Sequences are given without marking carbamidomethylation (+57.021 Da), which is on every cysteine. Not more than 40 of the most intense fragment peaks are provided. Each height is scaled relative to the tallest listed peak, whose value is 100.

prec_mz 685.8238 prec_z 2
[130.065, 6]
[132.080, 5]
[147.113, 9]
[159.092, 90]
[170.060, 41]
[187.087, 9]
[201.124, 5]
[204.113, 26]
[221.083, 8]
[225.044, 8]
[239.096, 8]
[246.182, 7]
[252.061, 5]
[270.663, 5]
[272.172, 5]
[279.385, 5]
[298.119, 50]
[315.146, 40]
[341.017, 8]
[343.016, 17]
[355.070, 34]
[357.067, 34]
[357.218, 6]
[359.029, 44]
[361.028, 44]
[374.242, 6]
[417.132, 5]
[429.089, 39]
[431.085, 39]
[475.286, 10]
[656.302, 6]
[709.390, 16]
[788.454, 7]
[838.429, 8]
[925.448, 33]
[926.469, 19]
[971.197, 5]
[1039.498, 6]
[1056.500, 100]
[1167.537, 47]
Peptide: WQMSESFTQVK - 0.99
Elemental formula: C61H91N15O19S; Calculated monoisotopic mass: 1369.6336 Da; Error: -0.4 ppm; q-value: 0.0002; Neutral mass: 1369.633 Da
What each peak is:
ion	m/z
y9	1056.500
imm(W)	159.092
b2-NH3	298.119
y10-NH3	1167.537
b2	315.146
y8	925.448
y6	709.390
y4	475.286
y1	147.113
y7	838.429
y2	246.182
y3	374.242
y3-NH3	357.218

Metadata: The study covers Spodoptera frugiperda and Trichoplusia ni. Experimental condition: strain: High Five; material: cells; extract: tryptic peptides, high pH reversed-phase prefractionated; method: MaxQuant Andromeda peak list, HCD FTMS. Digestion protease: trypsin. Charge deconvolution was applied to those fragments whose charge was readable.